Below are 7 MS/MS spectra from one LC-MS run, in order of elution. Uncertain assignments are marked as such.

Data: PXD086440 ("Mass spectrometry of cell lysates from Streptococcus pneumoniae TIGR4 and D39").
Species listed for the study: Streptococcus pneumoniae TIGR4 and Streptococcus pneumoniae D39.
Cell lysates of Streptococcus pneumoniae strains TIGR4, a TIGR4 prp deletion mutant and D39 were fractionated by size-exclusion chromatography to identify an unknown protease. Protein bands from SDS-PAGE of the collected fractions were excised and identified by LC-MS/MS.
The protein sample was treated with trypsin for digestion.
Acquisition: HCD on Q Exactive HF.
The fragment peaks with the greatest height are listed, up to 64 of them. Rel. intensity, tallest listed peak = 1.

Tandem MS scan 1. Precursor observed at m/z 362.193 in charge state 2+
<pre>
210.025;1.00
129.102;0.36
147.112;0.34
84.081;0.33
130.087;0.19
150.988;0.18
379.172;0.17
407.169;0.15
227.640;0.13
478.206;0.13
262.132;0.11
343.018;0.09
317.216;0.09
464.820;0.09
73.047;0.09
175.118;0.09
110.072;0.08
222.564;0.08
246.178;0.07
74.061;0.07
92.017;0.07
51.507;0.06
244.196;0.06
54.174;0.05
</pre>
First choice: (pyro)-QGTHAVK 85%; else something else 15%
Monoisotopic mass: 722.3711 Da; Share of listed intensity explained: 52%; Backbone bonds with an ion: 4 of 6; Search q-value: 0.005; Taxon: Streptococcus pneumoniae; Measured neutral mass: 722.371 Da
Fragment matches: imm. T (74.06), imm. K-NH3 (84.08), imm. H (110.07), y1-H2O+ (129.10), y1-NH3+ (130.09), y1+ (147.11), y4++ (227.64), y2+ (246.18), y3+ (317.22), a4+ (379.17), b4+ (407.17), b5+ (478.21)

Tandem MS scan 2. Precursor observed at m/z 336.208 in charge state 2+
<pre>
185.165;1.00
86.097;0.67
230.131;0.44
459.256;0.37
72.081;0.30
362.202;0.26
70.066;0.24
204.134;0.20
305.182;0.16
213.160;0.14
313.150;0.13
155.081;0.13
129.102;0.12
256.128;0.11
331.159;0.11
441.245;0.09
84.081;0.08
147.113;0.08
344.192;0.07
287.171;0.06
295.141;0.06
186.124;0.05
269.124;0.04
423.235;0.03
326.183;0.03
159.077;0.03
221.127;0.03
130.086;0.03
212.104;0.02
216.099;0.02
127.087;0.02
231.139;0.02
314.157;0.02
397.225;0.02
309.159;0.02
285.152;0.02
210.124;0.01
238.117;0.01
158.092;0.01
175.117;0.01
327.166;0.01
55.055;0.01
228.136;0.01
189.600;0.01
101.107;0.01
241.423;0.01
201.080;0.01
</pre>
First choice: LVPGTGK 85%; else something else 15%
Monoisotopic mass: 670.4014 Da; Share of listed intensity explained: 91%; Backbone bonds with an ion: 5 of 6; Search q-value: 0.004; Taxon: Streptococcus pneumoniae; Measured neutral mass: 670.401 Da
Fragment matches: imm. P (70.07), imm. V (72.08), imm. K-NH3 (84.08), imm. L/I (86.10), imm. K (101.11), internal-PG-CO (127.09), y1-H2O+ (129.10), y1-NH3+ (130.09), y1+ (147.11), internal-PG (155.08), internal-GT (159.08), a2+ (185.17), y2-H2O+ (186.12), y2+ (204.13), b2+ (213.16), internal-GTG (216.10), y5-H2O++ (221.13), y5++ (230.13), internal-PGT-H2O (238.12), internal-PGT (256.13), y3-H2O+ (287.17), y3+ (305.18), internal-PGTG (313.15), y4-H2O+ (344.19), y4+ (362.20), y5-H2O+ (441.25), y5+ (459.26)

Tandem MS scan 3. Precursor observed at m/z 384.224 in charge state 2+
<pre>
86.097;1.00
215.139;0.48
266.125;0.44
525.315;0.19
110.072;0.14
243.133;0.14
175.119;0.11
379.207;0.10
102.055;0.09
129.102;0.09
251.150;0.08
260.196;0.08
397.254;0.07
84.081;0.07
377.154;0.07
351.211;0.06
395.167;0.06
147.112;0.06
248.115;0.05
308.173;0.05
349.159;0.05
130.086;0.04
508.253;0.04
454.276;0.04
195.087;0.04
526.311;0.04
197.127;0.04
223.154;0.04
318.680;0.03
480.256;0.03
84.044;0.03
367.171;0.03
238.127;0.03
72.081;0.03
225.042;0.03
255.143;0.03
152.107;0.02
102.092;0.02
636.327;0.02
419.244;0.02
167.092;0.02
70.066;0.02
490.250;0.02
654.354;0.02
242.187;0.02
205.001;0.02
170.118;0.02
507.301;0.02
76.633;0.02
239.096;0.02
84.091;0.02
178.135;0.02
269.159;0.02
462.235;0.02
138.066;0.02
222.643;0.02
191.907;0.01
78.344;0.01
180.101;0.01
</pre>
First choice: LEAGHLK 95%
Monoisotopic mass: 766.4337 Da; Share of listed intensity explained: 79%; Backbone bonds with an ion: 6 of 6; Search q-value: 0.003; Taxon: Streptococcus pneumoniae; Measured neutral mass: 766.433 Da
Fragment matches: imm. E-H2O (84.04), imm. K-NH3 (84.08), imm. L/I (86.10), imm. E (102.06), imm. H (110.07), y1-H2O+ (129.10), y1-NH3+ (130.09), y1+ (147.11), internal-GH-CO (167.09), internal-GH (195.09), a2+ (215.14), internal-HL-CO (223.15), y2-H2O+ (242.19), b2+ (243.13), internal-HL (251.15), y2+ (260.20), internal-AGH (266.13), internal-GHL (308.17), internal-AGHL (379.21), internal-EAGH (395.17), y3+ (397.25), y4+ (454.28), a5+ (480.26), b5+ (508.25), y5+ (525.32), y6+ (654.35)

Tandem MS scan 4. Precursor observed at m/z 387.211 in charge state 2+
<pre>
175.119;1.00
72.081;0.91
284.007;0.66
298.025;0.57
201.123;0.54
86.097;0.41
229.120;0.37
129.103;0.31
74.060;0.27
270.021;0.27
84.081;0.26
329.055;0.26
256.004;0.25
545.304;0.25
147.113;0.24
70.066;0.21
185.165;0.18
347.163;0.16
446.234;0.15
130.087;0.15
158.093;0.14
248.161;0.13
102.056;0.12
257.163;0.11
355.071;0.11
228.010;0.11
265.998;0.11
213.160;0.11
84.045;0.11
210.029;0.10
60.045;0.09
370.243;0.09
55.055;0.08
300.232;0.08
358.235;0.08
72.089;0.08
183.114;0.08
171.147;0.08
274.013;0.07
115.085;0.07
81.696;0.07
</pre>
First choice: VEVVGDR 55%; else something else 45%
Measured neutral mass: 772.407 Da
Fragment matches: imm. V (72.08), imm. E-H2O (84.05), imm. E (102.06), y1-NH3+ (158.09), y1+ (175.12), a2+ (201.12), b2+ (229.12), y3+ (347.16), y4+ (446.23), y5+ (545.30)

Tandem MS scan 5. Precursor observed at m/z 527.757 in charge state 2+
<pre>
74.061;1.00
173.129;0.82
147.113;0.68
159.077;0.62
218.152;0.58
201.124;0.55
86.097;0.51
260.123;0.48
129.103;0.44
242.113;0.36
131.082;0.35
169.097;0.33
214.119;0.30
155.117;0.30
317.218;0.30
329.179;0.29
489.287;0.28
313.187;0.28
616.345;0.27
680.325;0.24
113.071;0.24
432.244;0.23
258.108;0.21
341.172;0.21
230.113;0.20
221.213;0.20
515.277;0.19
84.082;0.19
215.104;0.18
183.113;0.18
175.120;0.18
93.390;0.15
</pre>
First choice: no peptide assigned
Measured neutral mass: 1053.499 Da

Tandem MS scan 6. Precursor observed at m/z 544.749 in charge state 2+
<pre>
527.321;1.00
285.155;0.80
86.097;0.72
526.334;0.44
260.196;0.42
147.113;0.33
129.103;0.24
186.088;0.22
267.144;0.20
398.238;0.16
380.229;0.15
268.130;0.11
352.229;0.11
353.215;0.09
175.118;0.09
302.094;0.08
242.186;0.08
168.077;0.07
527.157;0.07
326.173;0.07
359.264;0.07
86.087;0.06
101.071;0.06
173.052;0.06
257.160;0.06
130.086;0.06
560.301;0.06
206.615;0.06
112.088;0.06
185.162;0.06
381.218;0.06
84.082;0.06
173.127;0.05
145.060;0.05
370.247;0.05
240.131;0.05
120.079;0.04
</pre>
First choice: no confident match
Measured neutral mass: 1087.483 Da

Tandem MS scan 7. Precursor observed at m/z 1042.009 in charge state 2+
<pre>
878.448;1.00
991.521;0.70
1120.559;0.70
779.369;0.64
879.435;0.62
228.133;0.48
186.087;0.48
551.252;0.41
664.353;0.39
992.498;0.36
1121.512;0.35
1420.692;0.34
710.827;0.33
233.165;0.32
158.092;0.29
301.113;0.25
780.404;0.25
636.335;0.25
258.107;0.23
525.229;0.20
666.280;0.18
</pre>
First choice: unassigned
Measured neutral mass: 2082.003 Da